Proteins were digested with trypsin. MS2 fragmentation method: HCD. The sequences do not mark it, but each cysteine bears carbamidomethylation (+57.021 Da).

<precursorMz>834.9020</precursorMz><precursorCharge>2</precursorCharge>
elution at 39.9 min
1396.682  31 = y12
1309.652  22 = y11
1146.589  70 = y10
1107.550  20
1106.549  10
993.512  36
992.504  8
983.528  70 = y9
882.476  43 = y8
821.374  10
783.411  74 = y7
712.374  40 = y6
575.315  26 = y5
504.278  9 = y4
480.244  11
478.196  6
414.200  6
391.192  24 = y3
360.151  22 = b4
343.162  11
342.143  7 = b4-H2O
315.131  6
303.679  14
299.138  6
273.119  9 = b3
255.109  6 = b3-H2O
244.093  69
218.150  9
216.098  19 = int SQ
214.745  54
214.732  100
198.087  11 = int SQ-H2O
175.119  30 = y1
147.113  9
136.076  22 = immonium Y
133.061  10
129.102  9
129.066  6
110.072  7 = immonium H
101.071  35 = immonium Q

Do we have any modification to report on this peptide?
None.

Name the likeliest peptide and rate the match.
GSQSYYTVAHAISER (very high)

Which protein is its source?
SWI/SNF-related matrix-associated actin-dependent regulator of chromatin subfamily A member 2 (SMARCA2, P51531, Homo sapiens), residues 697 to 711.

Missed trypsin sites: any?
Count: 0.

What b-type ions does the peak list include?
b3 and b4.